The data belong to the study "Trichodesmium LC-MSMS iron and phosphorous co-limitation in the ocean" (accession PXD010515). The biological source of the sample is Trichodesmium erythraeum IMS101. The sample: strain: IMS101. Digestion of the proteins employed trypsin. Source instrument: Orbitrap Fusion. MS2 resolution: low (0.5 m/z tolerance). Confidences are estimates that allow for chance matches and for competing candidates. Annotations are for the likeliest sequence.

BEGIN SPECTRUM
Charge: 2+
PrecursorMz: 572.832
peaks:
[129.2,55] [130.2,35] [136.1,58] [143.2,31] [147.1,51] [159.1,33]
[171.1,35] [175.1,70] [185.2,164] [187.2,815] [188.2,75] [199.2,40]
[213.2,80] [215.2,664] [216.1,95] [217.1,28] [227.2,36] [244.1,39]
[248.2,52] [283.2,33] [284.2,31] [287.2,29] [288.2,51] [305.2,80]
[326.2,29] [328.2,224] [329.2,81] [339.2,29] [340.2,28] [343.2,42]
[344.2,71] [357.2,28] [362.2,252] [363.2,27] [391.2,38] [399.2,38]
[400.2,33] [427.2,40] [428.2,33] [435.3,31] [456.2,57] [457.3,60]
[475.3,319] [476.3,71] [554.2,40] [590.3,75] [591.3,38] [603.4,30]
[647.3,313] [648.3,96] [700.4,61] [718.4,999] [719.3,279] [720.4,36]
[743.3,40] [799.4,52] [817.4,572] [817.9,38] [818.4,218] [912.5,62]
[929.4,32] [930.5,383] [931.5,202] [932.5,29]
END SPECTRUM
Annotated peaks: 147.1 -> y1+; 248.2 -> y2+; 305.2 -> y3+; 362.2 -> y4+; 475.3 -> y5+; 590.3 -> y6+; 647.3 -> y7+; 718.4 -> y8+; 817.4 -> y9+; 930.5 -> y10+; 215.2 -> b2+; 328.2 -> b3+; 427.2 -> b4+; 129.2 -> y1-H2O+; 288.2 -> y3-NH3+; 344.2 -> y4-H2O+; 700.4 -> y8-H2O+; 799.4 -> y9-H2O+; 912.5 -> y10-H2O+; 187.2 -> a2+; 399.2 -> a4+; 363.2 -> y4+ 13C; 476.3 -> y5+ 13C; 591.3 -> y6+ 13C; 648.3 -> y7+ 13C; 719.3 -> y8+ 13C; 931.5 -> y10+ 13C
Candidate: TLLVAGDIGGTK (0.99)
Chemical formula: C50H89N13O17
Theoretical neutral mass: 1143.6499 Da
Matched intensity: 76%
Bond coverage: 10 of 11
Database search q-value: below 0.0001
Species: Trichodesmium erythraeum
Measured neutral mass: 1143.649 Da
Order not fixed by the main ion series: T1-L2